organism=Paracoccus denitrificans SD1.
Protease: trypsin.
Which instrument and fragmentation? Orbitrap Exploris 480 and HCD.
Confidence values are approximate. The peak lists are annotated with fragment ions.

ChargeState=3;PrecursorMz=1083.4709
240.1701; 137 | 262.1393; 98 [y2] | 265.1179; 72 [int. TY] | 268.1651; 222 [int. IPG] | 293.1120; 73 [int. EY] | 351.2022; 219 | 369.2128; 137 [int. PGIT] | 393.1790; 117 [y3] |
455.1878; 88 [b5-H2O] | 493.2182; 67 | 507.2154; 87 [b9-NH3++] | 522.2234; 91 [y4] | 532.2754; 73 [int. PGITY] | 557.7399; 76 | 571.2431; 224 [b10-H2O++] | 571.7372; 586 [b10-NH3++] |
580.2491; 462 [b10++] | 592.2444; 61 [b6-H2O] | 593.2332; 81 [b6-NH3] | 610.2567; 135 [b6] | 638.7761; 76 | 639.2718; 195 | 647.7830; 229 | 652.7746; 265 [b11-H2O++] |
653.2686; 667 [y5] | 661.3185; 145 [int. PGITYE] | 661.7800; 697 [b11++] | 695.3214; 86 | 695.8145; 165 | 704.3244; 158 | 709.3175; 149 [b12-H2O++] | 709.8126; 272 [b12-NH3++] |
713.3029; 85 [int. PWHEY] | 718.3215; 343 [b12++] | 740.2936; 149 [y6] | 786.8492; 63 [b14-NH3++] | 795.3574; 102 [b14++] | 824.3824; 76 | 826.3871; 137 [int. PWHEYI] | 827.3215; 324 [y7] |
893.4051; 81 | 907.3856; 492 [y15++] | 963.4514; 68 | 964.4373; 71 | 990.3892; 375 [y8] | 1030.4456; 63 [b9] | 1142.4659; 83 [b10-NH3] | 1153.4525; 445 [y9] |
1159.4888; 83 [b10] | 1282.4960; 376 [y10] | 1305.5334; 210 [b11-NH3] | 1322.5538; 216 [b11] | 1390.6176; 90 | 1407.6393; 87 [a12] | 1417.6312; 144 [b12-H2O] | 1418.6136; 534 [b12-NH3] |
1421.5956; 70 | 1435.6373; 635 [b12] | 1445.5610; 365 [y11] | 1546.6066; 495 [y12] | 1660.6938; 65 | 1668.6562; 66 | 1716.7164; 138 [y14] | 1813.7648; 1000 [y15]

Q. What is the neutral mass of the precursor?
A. 3247.391 Da, i.e. (m/z − 1.00728) × 3.

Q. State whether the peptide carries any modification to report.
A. None.

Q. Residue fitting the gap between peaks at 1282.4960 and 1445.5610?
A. The gap equals 163.0650 and corresponds to tyrosine (Y), which has a residue mass of 163.0633.

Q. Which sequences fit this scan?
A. QASADHPWHEYIPGITYEYYSSMEMDK [very strong, 99%]

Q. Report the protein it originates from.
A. Extracellular solute-binding protein, family 5 (Pden_1671, A1B2M4), residues 125 to 151.

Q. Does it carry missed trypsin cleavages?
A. There are none.

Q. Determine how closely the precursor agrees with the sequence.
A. The m/z calculates to 1083.4707, so the error is +0.2 ppm.

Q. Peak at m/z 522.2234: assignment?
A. The ion y4 gives the peak at m/z 522.2234; it corresponds to the last 4 residues (EMDK), charge 1+.